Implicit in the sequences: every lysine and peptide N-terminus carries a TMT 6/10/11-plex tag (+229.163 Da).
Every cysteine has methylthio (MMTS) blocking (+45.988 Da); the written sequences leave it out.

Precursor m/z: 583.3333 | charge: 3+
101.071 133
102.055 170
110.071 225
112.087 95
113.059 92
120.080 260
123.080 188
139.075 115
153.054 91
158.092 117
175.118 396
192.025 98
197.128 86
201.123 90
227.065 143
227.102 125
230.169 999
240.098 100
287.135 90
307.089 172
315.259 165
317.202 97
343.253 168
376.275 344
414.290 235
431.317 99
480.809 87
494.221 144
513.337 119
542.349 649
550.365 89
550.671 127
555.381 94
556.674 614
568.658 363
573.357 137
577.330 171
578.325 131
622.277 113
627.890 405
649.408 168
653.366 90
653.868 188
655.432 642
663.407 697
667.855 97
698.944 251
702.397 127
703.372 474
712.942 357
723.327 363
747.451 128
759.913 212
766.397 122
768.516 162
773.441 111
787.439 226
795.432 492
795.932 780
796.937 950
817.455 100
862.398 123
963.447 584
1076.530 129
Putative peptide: LAQLITRTQAVCR (low); LAQIITRTQAVCR (low)
Leucine and isoleucine cannot be told apart here.
Explained peaks for the first candidate: 101.07 = imm. Q, 112.09 = imm. R-NH3, 158.09 = y1-NH3, 175.12 = y1, 230.17 = intact tag, 307.09 = y2-NH3, 315.26 = a1, 343.25 = b1, 414.29 = b2, 494.22 = y4, 513.34 = b7²⁺, 542.35 = b3, 577.33 = precursor-H2O³⁺, 622.28 = y5, 627.89 = b9²⁺, 655.43 = b4, 663.41 = b10²⁺, 667.86 = y11²⁺, 703.37 = y12²⁺, 712.94 = b11²⁺, 723.33 = y6, 768.52 = b5, 787.44 = b12²⁺, 862.40 = y7-NH3, 963.45 = y8-NH3, 1076.53 = y9-NH3

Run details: The material is from Mus musculus. Sample details: strain: C57BL/6J; material: quadriceps muscle; extract: TiO2 phosphopeptide enrichment (acetyl-lysine flow-through); sex: female; mixed groups: young, aged, aged + Corylin, pooled reference. Digestion enzyme: trypsin. Data were collected on Orbitrap Fusion Lumos.